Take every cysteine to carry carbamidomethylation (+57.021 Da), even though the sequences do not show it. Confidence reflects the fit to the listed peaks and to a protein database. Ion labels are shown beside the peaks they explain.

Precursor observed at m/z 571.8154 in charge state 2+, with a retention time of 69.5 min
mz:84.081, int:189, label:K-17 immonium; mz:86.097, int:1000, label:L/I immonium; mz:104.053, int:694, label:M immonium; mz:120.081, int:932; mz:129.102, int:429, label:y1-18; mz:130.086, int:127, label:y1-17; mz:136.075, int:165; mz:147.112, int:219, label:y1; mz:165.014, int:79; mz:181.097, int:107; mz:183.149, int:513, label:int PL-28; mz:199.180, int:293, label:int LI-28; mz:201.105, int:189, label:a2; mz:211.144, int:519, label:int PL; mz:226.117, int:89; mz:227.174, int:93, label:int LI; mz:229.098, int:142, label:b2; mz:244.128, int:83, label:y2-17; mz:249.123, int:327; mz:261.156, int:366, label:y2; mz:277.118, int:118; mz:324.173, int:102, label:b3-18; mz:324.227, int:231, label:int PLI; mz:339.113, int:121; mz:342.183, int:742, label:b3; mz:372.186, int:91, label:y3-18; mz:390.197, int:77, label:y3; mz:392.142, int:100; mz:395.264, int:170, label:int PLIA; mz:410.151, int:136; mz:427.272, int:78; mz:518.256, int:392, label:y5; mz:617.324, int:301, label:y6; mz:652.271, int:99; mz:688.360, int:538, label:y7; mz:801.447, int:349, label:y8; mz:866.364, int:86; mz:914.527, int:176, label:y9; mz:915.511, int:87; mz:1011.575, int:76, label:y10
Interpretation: MPLIAVGAENK
Confidence in the match: confident
Alternative assignments: none close
Chemical formula: C50H87N13O15S; Monoisotopic mass: 1141.6165 Da; Precursor mass error: -0.2 ppm; Explained intensity: 76%; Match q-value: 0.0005; Neutral mass: 1141.616 Da; Residues whose order the peaks leave open: G7-A8

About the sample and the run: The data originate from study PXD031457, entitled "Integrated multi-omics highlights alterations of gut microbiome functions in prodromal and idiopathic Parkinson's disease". Multi-omics study (metagenomics, metatranscriptomics, metabolomics and metaproteomics) of fecal microbiomes from people with Parkinson's disease, people with idiopathic REM sleep behaviour disorder (a prodrome of Parkinson's disease) and healthy controls. These runs are label-free metaproteomics of stool samples, aimed at functional differences of the gut microbiome between the groups. The sample: organism: human gut metagenome; material: feces; clinical group: idiopathic REM sleep behaviour disorder. The protein sample was treated with trypsin for digestion. Spectra were acquired on Q Exactive HF.